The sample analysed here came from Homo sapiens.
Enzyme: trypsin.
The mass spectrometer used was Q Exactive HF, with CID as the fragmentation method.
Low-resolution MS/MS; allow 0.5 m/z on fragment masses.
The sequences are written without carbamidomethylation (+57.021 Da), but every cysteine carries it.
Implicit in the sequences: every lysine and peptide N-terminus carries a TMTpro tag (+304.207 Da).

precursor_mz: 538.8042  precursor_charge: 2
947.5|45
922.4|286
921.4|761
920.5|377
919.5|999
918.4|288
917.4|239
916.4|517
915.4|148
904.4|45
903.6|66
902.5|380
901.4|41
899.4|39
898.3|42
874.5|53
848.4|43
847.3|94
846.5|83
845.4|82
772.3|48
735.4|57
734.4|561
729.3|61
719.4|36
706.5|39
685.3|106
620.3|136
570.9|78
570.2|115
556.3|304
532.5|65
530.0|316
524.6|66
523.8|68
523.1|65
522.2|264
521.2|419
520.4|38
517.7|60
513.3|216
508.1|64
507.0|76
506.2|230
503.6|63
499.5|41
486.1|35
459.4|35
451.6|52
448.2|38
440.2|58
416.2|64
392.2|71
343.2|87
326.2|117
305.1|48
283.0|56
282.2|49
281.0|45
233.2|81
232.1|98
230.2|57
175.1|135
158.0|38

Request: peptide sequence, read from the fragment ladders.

Neutral mass 1075.594 Da (precursor m/z 538.8042, 2+).

Series: y; read from: C-terminus; start: water plus a proton (19.018):
y1 175.1: +156.1 = R
y3 343.2: +168.1 = perhaps A + P (order unknown)
y5 556.3: +213.1 = perhaps G + R, or N + V (order unknown)
y6 685.3: +129.0 = E
MH+ - last y ion: 391.3 = S with the terminal +304.21

b ions read from the N-terminal end; the starting point is a proton (1.007):
b1 392.2: +391.2 = S with the terminal +304.21
b2 521.2: +129.0 = E
b3 620.3: +99.1 = V
b4 734.4: +114.1 = N
b6 902.5: +168.1 = perhaps A + P (order unknown)
Taking water and the last b ion from MH+ leaves 156.1 = R

What the steps support is SEVN[gap 168.1]R; they leave the rest open.

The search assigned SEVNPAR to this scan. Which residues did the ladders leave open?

- PA: calculated 168.090, observed 168.1
Its calculated mass is 1075.595 Da, and the precursor gives 1075.594.

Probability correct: 95%
Ions assigned:
- 734.4: b4
- 521.2: b2
- 902.5: b6
- 530.0: parent-H2O^2
- 556.3: y5
- 620.3: b3
- 175.1: y1
- 326.2: y3-NH3
- 685.3: y6
- 343.2: y3
- 392.2: b1
- 903.6: b6 isotope
- 440.2: y4-NH3
- 735.4: b4 isotope
- 874.5: a6
- 158.0: y1-NH3